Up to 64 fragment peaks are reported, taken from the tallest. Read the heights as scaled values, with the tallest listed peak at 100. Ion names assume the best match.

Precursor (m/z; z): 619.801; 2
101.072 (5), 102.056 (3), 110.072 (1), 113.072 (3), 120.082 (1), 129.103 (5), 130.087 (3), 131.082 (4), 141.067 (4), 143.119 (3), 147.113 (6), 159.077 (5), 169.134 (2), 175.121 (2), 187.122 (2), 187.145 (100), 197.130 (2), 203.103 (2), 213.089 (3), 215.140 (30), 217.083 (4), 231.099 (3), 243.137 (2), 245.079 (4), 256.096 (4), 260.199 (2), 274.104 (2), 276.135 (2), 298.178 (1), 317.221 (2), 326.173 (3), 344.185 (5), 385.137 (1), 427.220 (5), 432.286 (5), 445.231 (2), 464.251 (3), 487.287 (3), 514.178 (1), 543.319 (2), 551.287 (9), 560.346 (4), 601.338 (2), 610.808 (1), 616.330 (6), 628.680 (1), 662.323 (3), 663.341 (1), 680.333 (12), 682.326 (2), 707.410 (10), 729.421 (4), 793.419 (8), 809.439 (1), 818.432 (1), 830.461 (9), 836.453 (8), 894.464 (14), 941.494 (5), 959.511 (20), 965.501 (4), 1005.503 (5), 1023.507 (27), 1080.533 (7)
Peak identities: 101.072 (imm Q), 102.056 (imm E), 120.082 (imm F), 129.103 (y1-H2O+), 130.087 (y1-NH3+), 131.082 (a2+), 141.067 (b2-H2O+), 147.113 (y1+), 159.077 (b2+), 256.096 (b3-H2O+), 260.199 (y2+), 274.104 (b3+), 385.137 (b4-H2O+), 432.286 (y4+), 514.178 (b5-H2O+), 543.319 (y5-NH3+), 560.346 (y5+), 610.808 (prec-H2O++), 707.410 (y6+), 818.432 (y7-H2O+), 836.453 (y7+), 965.501 (y8+), 1080.533 (y9+)
Peptide call: GTDEEFQTALK
Match confidence: confident, 99%
Modified residues: none
Molecular formula: C53H83N13O21
Calculated monoisotopic mass: 1237.5826 Da
Backbone bonds with an ion: 8 of 10
From protein: ATPase (C3Y92_05965, A0A4P6HI36)
Position in protein: 582-592
Stretches of unproven order: G1-T2, T8-A9
Apparently also in the isolation window: TIETIESM(ox)GLK (2+), giving 215.140 (b2+), 317.221 (y3+), 344.185 (b3+), 445.231 (b4+), 551.287 (y5+), 680.333 (y6+), 793.419 (y7+), 894.464 (y8+), 1023.507 (y9+)

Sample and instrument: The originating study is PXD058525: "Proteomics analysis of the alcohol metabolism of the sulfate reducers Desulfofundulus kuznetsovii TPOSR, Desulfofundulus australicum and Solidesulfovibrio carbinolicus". The sample was digested using trypsin. Setup: Orbitrap Exploris 480, HCD.